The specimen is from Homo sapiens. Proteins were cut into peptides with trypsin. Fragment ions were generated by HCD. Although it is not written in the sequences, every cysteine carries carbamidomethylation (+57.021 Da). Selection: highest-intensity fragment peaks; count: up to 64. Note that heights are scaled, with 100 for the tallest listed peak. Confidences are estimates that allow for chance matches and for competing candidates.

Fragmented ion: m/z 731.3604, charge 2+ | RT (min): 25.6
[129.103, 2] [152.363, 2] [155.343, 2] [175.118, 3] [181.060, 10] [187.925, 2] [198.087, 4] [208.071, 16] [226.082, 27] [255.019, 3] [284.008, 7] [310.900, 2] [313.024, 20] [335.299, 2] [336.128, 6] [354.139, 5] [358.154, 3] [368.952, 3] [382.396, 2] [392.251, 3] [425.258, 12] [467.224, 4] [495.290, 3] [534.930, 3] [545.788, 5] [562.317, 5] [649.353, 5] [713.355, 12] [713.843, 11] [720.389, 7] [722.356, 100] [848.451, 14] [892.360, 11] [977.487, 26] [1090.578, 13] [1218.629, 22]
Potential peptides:
1) [+42.0106]-NSQIEQASHHLR 0.99
Formula: C60H96N22O21
Precursor error: -4.0 ppm
Share of listed intensity explained: 65%
Bond coverage: 9 of 11
Protein match: Cell adhesion molecule CEACAM21 (CEACAM21, Q3KPI0)
Organism: Homo sapiens
Observed mass: 1460.706 Da
Residues whose order the peaks leave open: N1-S2, H10-L11
Peaks accounted for:
- 175.118: y1
- 226.082: b2-18
- 354.139: b3-18
- 425.258: y3
- 467.224: b4-18
- 545.788: y9^2+
- 562.317: y4
- 649.353: y5
- 720.389: y6
- 722.356: p-18^2+
- 848.451: y7
- 977.487: y8
- 1090.578: y9
- 1218.629: y10